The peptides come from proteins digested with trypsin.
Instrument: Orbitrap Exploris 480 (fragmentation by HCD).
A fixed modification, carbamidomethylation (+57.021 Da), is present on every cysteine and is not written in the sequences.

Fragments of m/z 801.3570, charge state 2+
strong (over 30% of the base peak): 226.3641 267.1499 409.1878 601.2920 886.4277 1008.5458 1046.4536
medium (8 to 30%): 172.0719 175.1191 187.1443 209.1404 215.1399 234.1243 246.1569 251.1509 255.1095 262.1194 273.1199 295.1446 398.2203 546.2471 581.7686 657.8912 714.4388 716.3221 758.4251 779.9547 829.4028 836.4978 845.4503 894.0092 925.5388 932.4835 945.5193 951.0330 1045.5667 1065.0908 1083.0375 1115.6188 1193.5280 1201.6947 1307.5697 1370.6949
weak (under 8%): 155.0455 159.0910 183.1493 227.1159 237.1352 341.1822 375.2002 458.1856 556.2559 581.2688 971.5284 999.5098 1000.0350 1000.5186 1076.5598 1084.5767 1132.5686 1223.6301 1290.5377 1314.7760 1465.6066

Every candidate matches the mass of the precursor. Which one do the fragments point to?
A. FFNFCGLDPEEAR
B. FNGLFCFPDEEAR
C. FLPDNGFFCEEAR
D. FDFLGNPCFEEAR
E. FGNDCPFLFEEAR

A

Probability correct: 99%
Fragment annotation: {"y1": 175.1191, "y2": 246.1569, "a2": 267.1499, "b2": 295.1446, "y3": 375.2002, "b3": 409.1878, "b4": 556.2559, "y5": 601.2920, "y6": 716.3221, "y7": 829.4028, "y8": 886.4277, "y9": 1046.4536, "y10": 1193.5280, "y11-17": 1290.5377, "y11": 1307.5697}